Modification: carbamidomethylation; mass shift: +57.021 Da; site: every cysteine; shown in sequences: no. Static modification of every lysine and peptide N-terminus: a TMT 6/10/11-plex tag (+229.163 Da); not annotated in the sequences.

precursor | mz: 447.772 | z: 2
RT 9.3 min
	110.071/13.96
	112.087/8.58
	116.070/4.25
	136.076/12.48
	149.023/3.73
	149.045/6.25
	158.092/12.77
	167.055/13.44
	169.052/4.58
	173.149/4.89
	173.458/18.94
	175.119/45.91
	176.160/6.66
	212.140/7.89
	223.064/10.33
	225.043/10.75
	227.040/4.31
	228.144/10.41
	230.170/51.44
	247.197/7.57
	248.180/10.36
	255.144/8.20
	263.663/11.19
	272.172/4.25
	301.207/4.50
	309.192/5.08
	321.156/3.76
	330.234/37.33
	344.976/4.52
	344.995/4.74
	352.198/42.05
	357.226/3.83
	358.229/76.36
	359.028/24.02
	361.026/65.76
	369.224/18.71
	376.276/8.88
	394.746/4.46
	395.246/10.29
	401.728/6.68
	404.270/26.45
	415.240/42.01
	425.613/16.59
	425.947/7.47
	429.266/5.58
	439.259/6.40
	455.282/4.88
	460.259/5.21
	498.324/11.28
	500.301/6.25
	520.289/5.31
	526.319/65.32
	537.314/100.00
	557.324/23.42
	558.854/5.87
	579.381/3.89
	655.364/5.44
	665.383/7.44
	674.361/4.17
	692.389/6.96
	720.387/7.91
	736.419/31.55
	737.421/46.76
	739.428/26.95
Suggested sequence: PAGAPPR
Match confidence: doubtful
Competing matches: PGAAPPR - doubtful; APGAPPR - doubtful
Observed mass: 893.529 Da
What each peak is (best match): {"526.32": "b4", "230.17": "cleaved tag", "175.12": "y1", "352.20": "y3-17", "369.22": "y3", "158.09": "y1-17", "498.32": "a4", "112.09": "imm. R-17", "255.14": "y2-17", "439.26": "prec-17(2+)", "455.28": "b3", "272.17": "y2"}

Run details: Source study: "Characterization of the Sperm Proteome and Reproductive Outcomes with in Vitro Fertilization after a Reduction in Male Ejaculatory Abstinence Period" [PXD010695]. The sample was sourced from Homo sapiens. Sample details: material: sperm from semen; clinical group: normal. Proteins were cut into peptides with trypsin. MS/MS on Orbitrap Fusion, fragmentation by HCD.